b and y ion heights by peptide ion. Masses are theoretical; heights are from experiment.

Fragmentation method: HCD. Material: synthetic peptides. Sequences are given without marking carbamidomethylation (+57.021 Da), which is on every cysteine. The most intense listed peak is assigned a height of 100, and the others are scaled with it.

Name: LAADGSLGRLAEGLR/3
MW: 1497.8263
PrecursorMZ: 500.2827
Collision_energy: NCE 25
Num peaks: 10
185.128 17 b2
256.166 2 b3
345.224 1 y3
436.259 2 y8(2+)
492.801 2 y9(2+)
536.317 2 y10(2+)
564.828 16 y11(2+)
622.341 21 y12(2+)
657.860 100 y13(2+)
693.378 43 y14(2+)

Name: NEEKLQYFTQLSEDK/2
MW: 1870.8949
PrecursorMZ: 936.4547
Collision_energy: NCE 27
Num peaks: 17
244.093 40 b2
262.140 40 y2
373.135 40 b3
478.214 60 y4
501.230 20 b4
591.298 20 y5
614.314 80 b5
742.373 60 b6
750.391 60 y12(2+)
814.912 80 y13(2+)
820.405 40 y7
905.436 40 b7
967.473 80 y8
1052.505 20 b8
1130.536 100 y9
1258.595 80 y10
1371.679 80 y11

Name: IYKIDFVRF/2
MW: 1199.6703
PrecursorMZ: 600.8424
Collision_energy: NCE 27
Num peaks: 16
166.086 6 y1
277.155 18 b2
322.187 4 y2
405.250 11 b3
421.256 3 y3
462.769 95 y7(2+)
518.334 16 b4
544.300 52 y8(2+)
568.324 20 y4
633.361 5 b5
683.351 64 y5
780.429 2 b6
796.435 100 y6
879.497 2 b7
924.530 75 y7
1087.594 14 y8

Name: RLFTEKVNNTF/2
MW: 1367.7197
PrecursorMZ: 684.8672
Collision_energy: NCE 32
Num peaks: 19
166.086 14 y1
267.134 23 y2
270.192 9 b2
381.177 4 y3
417.261 23 b3
437.761 14 b7(2+)
494.782 45 b8(2+)
495.220 4 y4
518.309 19 b4
551.804 27 b9(2+)
602.328 37 b10(2+)
647.351 100 b5
722.383 6 y6
775.446 66 b6
851.426 2 y7
874.515 54 b7
952.473 3 y8
988.557 39 b8
1102.600 13 b9

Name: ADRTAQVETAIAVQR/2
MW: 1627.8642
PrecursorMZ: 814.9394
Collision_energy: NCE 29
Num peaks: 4
175.119 25 y1
343.172 12 b3
721.907 100 y13(2+)
758.452 12 y7

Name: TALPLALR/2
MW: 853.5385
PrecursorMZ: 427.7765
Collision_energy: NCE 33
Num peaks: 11
173.092 43 b2
175.119 11 y1
285.192 23 y5(2+)
286.176 3 b3
288.203 2 y2
341.734 2 y6(2+)
359.240 12 y3
472.324 15 y4
569.377 100 y5
682.461 14 y6
753.498 3 y7

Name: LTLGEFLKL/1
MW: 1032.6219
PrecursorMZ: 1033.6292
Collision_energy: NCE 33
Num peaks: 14
215.139 48 b2
260.197 100 y2
328.223 8 b3
373.281 28 y3
385.245 29 b4
514.287 63 b5
520.349 40 y4
649.392 12 y5
661.356 67 b6
706.413 29 y6
774.440 19 b7
819.497 29 y7
902.535 18 b8
920.545 30 y8

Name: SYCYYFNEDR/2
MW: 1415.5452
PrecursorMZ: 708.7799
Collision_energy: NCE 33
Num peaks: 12
175.119 27 y1
251.103 20 b2
290.146 15 y2
411.133 29 b3
419.188 6 y3
533.231 25 y4
574.197 3 b4
583.732 3 y8(2+)
680.300 73 y5
843.363 100 y6
1006.427 78 y7
1166.457 63 y8

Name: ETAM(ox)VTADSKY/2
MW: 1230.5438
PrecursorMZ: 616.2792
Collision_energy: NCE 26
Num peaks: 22
182.081 14 y1
231.098 9 b2
302.135 5 b3
310.176 13 y2
397.208 29 y3
449.170 10 b4
465.715 13 y8(2+)
501.234 18 y9(2+)
512.235 24 y4
525.742 1 b10(2+)
548.238 8 b5
551.758 5 y10(2+)
583.272 34 y5
649.286 4 b6
684.320 100 y6
720.323 2 b7
783.388 56 y7
835.350 4 b8
922.382 3 b9
930.424 21 y8
1001.461 26 y9
1050.477 2 b10

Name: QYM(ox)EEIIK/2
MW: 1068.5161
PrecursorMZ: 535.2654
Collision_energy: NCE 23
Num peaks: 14
147.113 97 y1
260.197 82 y2
292.129 16 b2
373.281 43 y3
389.704 69 y6(2+)
439.165 3 b3
471.236 15 y7(2+)
502.324 46 y4
631.366 100 y5
697.250 7 b5
778.401 64 y6
810.334 9 b6
923.418 3 b7
941.465 15 y7

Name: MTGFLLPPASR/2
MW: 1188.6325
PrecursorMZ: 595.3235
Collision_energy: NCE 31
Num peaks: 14
175.119 2 y1
233.095 10 b2
264.150 3 y5(2+)
290.117 6 b3
430.241 4 y4
437.185 5 b4
527.294 100 y5
550.269 4 b5
640.378 32 y6
663.353 1 b6
753.462 22 y7
900.530 4 y8
957.552 16 y9
1058.599 3 y10

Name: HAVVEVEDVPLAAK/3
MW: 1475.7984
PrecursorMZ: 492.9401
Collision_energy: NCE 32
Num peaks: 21
147.113 7 y1
209.103 22 b2
218.150 9 y2
250.166 19 y5(2+)
268.645 3 b5(2+)
289.187 19 y3
308.172 26 b3
318.179 2 b6(2+)
382.701 1 b7(2+)
402.271 8 y4
407.240 35 b4
499.324 100 y5
536.283 95 b5
598.392 17 y6
635.351 39 b6
713.419 38 y7
764.394 5 b7
842.462 23 y8
879.421 27 b8
941.530 3 y9
978.489 2 b9